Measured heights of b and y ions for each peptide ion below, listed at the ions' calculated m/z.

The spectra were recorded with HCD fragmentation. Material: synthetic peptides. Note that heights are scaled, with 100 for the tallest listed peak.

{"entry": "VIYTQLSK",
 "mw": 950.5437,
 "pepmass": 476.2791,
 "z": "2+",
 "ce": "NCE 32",
 "mz_array": [147.113, 213.160, 234.145, 347.229, 370.203, 475.287, 576.335, 739.398, 852.483],
 "intensity_array": [3, 21, 10, 13, 1, 7, 21, 100, 14],
 "annotation": ["y1", "b2", "y2", "y3", "y6 2+", "y4", "y5", "y6", "y7"]}

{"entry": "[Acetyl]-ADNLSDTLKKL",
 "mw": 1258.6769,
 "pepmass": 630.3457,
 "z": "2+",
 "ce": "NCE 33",
 "mz_array": [132.102, 229.082, 260.197, 343.125, 388.292, 402.745, 456.209, 459.287, 501.376, 516.308, 543.241, 573.822, 602.424, 717.451, 759.316, 804.483, 917.567, 1031.609, 1128.589, 1146.636],
 "intensity_array": [7, 36, 64, 100, 36, 5, 40, 11, 8, 22, 10, 38, 22, 20, 8, 82, 23, 6, 2, 8],
 "annotation": ["y1", "b2", "y2", "b3", "y3", "y7 2+", "b4", "y8 2+", "y4", "y9 2+", "b5", "y10 2+", "y5", "y6", "b7", "y7", "y8", "y9", "b10", "y10"]}

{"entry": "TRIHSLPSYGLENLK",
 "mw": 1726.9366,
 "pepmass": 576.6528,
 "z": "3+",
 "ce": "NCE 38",
 "mz_array": [147.113, 254.653, 258.156, 260.197, 298.169, 354.711, 371.240, 374.240, 403.238, 446.754, 503.282, 508.299, 510.772, 528.285, 556.796, 595.331, 616.366, 673.388, 708.415, 836.451, 892.500, 923.483, 1020.536, 1112.585],
 "intensity_array": [25, 73, 21, 16, 100, 19, 12, 35, 2, 4, 29, 60, 16, 3, 8, 91, 13, 65, 84, 41, 5, 53, 35, 3],
 "annotation": ["y1", "b4 2+", "b2", "y2", "b5 2+", "b6 2+", "b3", "y3", "b7 2+", "b8 2+", "y4", "b4", "y9 2+", "b9 2+", "b10 2+", "b5", "y5", "y6", "b6", "y7", "b8", "y8", "y9", "b10"]}